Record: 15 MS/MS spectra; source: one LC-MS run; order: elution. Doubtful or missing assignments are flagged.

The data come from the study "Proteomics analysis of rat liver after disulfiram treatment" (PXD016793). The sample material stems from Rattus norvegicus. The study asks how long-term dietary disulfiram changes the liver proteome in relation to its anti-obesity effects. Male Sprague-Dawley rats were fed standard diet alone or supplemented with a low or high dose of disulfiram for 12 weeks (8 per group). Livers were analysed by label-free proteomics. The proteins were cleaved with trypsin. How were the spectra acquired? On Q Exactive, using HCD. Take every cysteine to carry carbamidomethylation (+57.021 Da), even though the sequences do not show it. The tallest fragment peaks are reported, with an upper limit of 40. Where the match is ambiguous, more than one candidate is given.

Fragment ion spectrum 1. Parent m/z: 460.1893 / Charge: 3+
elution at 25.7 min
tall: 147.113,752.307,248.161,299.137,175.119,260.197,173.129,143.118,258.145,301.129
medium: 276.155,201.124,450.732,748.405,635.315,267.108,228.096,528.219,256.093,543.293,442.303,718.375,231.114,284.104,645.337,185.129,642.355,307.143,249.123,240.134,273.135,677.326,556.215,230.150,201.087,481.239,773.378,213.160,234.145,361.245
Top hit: AD[Dehydrated]SAYHPSCTCK (long shot, 25%) / ADS[Dehydrated]AYHPSCTCK (long shot, 10%)
Same sequence; the site is what is uncertain.
Fragment assignments for the first candidate: y1 147.113, y6 752.307, a3 228.096, b3 256.093, y2 307.143

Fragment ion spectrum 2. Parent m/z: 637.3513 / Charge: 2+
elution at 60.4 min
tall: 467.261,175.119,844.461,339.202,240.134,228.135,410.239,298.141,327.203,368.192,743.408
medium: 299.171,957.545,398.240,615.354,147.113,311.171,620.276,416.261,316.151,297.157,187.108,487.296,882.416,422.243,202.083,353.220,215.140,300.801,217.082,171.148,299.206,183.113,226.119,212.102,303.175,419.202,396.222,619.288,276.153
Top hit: VSELTQQALQR isolated at M+1 (near certain, 99%)
Fragment assignments: y1 175.119, y7 844.461, b3-18 298.141, y6 743.408, y8 957.545, y5 615.354, y3 416.261, b3 316.151, b2 187.108, y4 487.296, y2 303.175

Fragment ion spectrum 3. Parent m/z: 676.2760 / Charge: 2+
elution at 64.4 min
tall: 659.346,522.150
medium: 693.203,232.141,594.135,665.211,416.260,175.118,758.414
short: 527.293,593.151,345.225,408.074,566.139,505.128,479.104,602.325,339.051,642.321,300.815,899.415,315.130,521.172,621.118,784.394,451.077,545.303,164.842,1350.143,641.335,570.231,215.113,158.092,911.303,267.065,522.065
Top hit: VNPDDVGGEALGR and an iron(III) ion in place of three protons (+52.911 Da), position not fixed by the fragments (very likely, 90%)
Fragment assignments: y7 659.346, b6 693.203, y2 232.141, b5 594.135, a6 665.211, y4 416.260, y1 175.118, y8 758.414, y5-18 527.293, y3 345.225, a5 566.139, b4 479.104, y6 602.325, y7-17 642.321, int GGEA 315.130, y5 545.303, y7-18 641.335, y2-17 215.113, y1-17 158.092

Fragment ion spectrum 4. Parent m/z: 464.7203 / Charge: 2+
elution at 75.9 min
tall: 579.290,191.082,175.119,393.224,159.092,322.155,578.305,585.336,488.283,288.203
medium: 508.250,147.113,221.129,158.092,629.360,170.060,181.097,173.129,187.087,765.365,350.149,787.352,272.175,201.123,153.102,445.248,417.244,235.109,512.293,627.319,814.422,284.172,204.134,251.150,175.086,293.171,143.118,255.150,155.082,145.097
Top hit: YWAN[Deamidated]FAR (near certain, 99%)
Fragment assignments: y5 579.290, y1 175.119, y3 393.224, Imm-W 159.092, a2 322.155, y4 508.250, y1-17 158.092, y6 765.365, b2 350.149

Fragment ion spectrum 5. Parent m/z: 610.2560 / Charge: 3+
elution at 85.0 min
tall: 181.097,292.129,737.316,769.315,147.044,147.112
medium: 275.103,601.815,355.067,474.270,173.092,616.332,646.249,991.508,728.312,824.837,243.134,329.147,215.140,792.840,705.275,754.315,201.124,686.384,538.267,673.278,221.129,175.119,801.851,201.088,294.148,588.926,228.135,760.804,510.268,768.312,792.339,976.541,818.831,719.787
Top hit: YQVQSQENFEPFM[Oxidation]K with a calcium ion in place of two protons (+37.947 Da); the site is not settled (toss-up, 40%)
Fragment assignments: b2 292.129, y12-64^2 737.316, y12^2 769.315, y1 147.112, b2-17 275.103, y4-64 474.270, y13-17^2 824.837, y4 538.267, y2 294.148, parent-64^3 588.926, y12-17^2 760.804, y11^2 719.787

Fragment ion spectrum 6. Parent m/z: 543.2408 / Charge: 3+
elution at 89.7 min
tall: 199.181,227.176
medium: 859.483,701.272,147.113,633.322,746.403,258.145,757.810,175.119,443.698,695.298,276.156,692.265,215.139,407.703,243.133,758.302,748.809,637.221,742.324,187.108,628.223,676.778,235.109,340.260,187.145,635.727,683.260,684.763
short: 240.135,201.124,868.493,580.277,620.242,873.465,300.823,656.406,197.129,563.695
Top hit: LLLEYTDSSYEEK + a calcium ion in place of two protons (+37.947 Da) (site open) (very likely, 90%)
Fragment assignments: a2 199.181, b2 227.176, y11^2 701.272, y1 147.113, y2-18 258.145, y12^2 757.810, y2 276.156, y11-18^2 692.265, y12-18^2 748.809, y6 742.324, b3 340.260, y10-18^2 635.727

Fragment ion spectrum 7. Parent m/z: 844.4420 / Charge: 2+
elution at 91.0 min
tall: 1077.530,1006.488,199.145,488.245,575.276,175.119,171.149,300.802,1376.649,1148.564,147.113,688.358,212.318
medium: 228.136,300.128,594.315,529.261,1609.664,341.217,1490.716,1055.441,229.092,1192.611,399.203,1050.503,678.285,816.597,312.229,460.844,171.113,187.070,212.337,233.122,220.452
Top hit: VVINNAAGNFISPSER (near certain, 99%)
Fragment assignments: y10 1077.530, y9 1006.488, b2 199.145, y4 488.245, y5 575.276, y1 175.119, a2 171.149, y13 1376.649, y11 1148.564, y6 688.358, int IN 228.136, int NNA 300.128, b6-17 594.315, int NN 229.092, b3 312.229

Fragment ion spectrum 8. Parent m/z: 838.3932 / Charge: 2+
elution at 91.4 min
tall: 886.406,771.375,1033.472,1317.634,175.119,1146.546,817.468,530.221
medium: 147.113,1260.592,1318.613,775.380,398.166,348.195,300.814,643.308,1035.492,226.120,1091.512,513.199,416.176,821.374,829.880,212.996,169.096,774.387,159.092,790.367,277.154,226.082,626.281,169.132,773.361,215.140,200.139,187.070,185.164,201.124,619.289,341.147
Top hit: DDKGNLFN[Deamidated]SQAFYR (near certain, 98%)
Fragment assignments: y7 886.406, y6 771.375, y8 1033.472, y11 1317.634, y1 175.119, y9 1146.546, b5 530.221, y10 1260.592, b4-18 398.166, b6 643.308, b5-17 513.199, b4 416.176, parent-17^2 829.880, b7 790.367, b6-17 626.281, b3-18 341.147

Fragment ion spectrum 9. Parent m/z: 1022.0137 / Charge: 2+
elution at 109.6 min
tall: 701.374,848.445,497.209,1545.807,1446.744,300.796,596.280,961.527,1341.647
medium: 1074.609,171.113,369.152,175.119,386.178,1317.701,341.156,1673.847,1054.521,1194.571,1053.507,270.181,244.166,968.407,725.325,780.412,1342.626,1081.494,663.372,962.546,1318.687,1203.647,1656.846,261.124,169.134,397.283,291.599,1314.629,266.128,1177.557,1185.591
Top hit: GSSHQVENEILFPGCVLR isolated at M+1 (near certain, 99%)
Fragment assignments: y6 701.374, y7 848.445, b5 497.209, y13 1545.807, y12 1446.744, b6 596.280, y8 961.527, b12 1341.647, y9 1074.609, b4 369.152, y1 175.119, y11 1317.701, a4 341.156, y14 1673.847, b11 1194.571, b9 968.407, b7 725.325, b10 1081.494, y10 1203.647, y14-17 1656.846, b11-17 1177.557

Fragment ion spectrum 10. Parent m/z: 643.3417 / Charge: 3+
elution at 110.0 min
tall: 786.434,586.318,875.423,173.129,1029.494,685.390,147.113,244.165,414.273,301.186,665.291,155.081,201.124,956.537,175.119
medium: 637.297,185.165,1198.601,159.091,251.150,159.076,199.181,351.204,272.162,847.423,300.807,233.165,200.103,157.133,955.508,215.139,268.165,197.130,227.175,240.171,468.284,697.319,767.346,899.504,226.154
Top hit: SLED[Dehydrated]HTPLPGITVGDIGPK (toss-up, 45%) / SLEDHT[Dehydrated]PLPGITVGDIGPK (long shot, 25%) / SLE[Dehydrated]DHTPLPGITVGDIGPK (long shot, 15%)
Same sequence; the site is what is uncertain.
Fragment assignments for the first candidate: y8 786.434, y6 586.318, b8 875.423, a2 173.129, b10 1029.494, y7 685.390, y1 147.113, y2 244.165, y4 414.273, y3 301.186, b6 665.291, int PG 155.081, b2 201.124, y10 956.537, a6 637.297, int GIT 272.162, int IT 215.139, int LPG 268.165, int IT-18 197.130, int PGITV 468.284, y9 899.504, y2-18 226.154

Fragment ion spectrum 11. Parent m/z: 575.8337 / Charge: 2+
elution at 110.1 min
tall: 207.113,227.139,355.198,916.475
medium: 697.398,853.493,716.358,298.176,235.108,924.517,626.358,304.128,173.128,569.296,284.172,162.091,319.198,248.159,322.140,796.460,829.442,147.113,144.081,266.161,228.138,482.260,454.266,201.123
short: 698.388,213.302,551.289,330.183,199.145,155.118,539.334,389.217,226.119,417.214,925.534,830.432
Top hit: [Formyl]-VVAGVASALAHK (very likely, 90%)
Fragment assignments: b2 227.139, b4 355.198, y7 697.398, y9 853.493, b3 298.176, y10 924.517, y6 626.358, y2 284.172, b9 796.460, y1 147.113, y2-18 266.161, b5 454.266, a2 199.145, y5 539.334

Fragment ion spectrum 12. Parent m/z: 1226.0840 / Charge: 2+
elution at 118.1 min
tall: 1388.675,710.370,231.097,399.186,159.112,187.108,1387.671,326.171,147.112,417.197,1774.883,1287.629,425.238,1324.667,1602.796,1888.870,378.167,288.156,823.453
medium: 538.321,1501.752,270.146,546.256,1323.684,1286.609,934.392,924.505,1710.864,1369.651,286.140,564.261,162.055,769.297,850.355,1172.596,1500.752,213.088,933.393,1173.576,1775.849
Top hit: SVTEFNGDTITNTM[Dioxidation]TLGDIVYK (long shot, 35%)
Fragment assignments: int TE 231.097, b4-18 399.186, a2 159.112, b2 187.108, y12 1387.671, y1 147.112, b4 417.197, int TEF 378.167, b3 288.156, y13 iso1 1501.752, b3-18 270.146, b5-18 546.256, y11 1286.609, b9-17 934.392, y12-18 1369.651, int LGD 286.140, b5 564.261, b8 850.355, y10 1172.596, y13 1500.752, int TE-18 213.088, b9-18 933.393, y21-18^2 1173.576

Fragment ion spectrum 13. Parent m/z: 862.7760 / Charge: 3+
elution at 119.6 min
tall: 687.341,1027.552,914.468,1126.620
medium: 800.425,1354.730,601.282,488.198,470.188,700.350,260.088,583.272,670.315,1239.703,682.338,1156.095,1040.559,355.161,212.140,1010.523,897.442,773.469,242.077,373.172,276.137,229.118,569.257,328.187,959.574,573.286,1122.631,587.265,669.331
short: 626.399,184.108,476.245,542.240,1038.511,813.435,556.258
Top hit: M[Oxidation]KPSTVVGD[Dehydrated]HGDEIYSVFGAPILR (long shot, 15%) / M[Oxidation]KPSTVVGDHGD[Dehydrated]EIYSVFGAPILR (long shot, 15%)
Same sequence; the site is what is uncertain.
Fragment assignments for the first candidate: y17^2 914.468, y22^2 1156.095, b2-64 212.140, y7 773.469, b2 276.137, y9 959.574, y10 1122.631, y6 626.399

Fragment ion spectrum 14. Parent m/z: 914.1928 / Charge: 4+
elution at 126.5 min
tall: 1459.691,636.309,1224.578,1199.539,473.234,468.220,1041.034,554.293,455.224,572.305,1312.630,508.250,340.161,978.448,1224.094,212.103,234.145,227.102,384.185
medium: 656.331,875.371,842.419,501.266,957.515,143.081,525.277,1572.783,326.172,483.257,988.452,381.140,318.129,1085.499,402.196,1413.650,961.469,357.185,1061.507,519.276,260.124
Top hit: AAATSAVPAPNQQPEVFCNQIFINNEWHDAVSK (very likely, 90%)
Fragment assignments: y12 1459.691, int PAPNQQ 636.309, y10 1199.539, b6 473.234, int PNQQ 468.220, b7-18 554.293, b6-18 455.224, b7 572.305, y11 1312.630, int PAPNQ 508.250, int PNQ 340.161, y20^2 1224.094, int PN 212.103, y2 234.145, int PE 227.102, b5-18 384.185, y6 656.331, y7 842.419, y5-18 501.266, b2 143.081, y13 1572.783, int PEV 326.172, y9 1085.499, b5 402.196, y17^2 1061.507, y5 519.276, int ATS 260.124

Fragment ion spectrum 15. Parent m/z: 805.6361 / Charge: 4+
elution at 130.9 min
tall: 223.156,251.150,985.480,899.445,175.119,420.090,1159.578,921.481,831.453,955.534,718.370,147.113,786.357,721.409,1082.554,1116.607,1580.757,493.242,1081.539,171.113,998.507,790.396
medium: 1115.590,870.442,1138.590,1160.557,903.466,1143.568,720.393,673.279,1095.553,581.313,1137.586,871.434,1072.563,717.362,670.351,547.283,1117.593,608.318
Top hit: [Formyl]-FLSHCLLVTLACHHPGDFTPAM[Oxidation]HASLDK (long shot, 20%) / FLS[Formyl]HCLLVTLACHHPGDFTPAM[Oxidation]HASLDK (long shot, 15%)
Same sequence; the site is what is uncertain.
Fragment assignments for the first candidate: y9 985.480, b7 899.445, y9-64 921.481, y1 147.113, b6 786.357, b13 1580.757, y9^2 493.242, b9-18 1081.539, b8 998.507, b5 673.279, y6 670.351